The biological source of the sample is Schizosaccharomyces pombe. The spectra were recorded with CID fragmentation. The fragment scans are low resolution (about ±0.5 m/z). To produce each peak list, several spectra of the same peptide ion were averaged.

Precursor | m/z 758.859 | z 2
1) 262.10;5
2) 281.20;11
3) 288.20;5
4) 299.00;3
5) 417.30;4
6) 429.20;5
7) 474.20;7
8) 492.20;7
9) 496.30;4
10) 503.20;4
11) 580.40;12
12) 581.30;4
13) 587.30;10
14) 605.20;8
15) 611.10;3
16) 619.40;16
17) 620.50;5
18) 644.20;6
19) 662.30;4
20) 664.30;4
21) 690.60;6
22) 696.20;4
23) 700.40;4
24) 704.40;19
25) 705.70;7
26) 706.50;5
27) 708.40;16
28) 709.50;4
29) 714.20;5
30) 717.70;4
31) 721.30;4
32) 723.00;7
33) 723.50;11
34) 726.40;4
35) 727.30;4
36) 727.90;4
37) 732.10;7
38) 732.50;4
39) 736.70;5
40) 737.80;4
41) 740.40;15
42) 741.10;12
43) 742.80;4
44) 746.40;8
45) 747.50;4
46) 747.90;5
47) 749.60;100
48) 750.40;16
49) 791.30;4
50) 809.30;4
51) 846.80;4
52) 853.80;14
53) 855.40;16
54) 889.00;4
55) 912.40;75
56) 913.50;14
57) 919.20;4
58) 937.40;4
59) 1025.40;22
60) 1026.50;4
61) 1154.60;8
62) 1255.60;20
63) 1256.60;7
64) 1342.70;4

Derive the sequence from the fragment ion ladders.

The precursor, m/z 758.859 with charge state 2+, has neutral mass 1515.703 Da.

y-ion ladder, read starting at the C-terminus, from H2O plus a proton (19.018):
y2 288.20: +269.18 = a gap that may be L/I + R (this step gives no order)
y3 417.30: +129.10 = E
y4 580.40: +163.10 = Y
y5 708.40: +128.00 = K/Q
y6 855.40: +147.00 = F
y7 912.40: +57.00 = G
y8 1025.40: +113.00 = L/I
y9 1154.60: +129.20 = E
y10 1255.60: +101.00 = T
From the final y ion to the full peptide (MH+): 261.11 = a gap that may be F + N, or M(+15.99) + N (this step gives no order)

The b ladder begins at 1.007 (a proton) and is read from the N-terminus:
b2 262.10: +261.09 = a gap that may be F + N, or M(+15.99) + N (this step gives no order)
b4 492.20: +230.10 = a gap that may be D + D, or E + T, or M + V (this step gives no order)
b5 605.20: +113.00 = L/I
b6 662.30: +57.10 = G
b7 809.30: +147.00 = F
b8 937.40: +128.10 = K/Q
b(n) 1342.70: +405.30 = a gap, not read here
Delta (MH+ - H2O - last b): 156.00 = R

From b 1342.70, y 288.20 and the neutral mass: 113.18 = L/I

Putting the steps together: [261.09 Da]TELGF(K/Q)YELR. This is not a full sequence. L stands for leucine or isoleucine, which have the same mass.

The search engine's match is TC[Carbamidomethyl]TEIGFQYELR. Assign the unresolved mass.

261.09 Da is TC[Carbamidomethyl], whose residues add up to 261.078.
Its calculated mass is 1515.703 Da, and the precursor gives 1515.703.

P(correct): 99%
Matched peaks:
288.20: y2
417.30: y3
580.40: y4
708.40: y5
855.40: y6
912.40: y7
1025.40: y8
1154.60: y9
1255.60: y10
262.10: b2
492.20: b4
605.20: b5
662.30: b6
809.30: b7
937.40: b8
1342.70: b11
619.40: y10-H2O 2+
474.20: b4-H2O
587.30: b5-H2O
644.20: b6-H2O
791.30: b7-H2O
749.60: p-H2O 2+
581.30: y4 isotope
709.50: y5 isotope
913.50: y7 isotope
1026.50: y8 isotope
1256.60: y10 isotope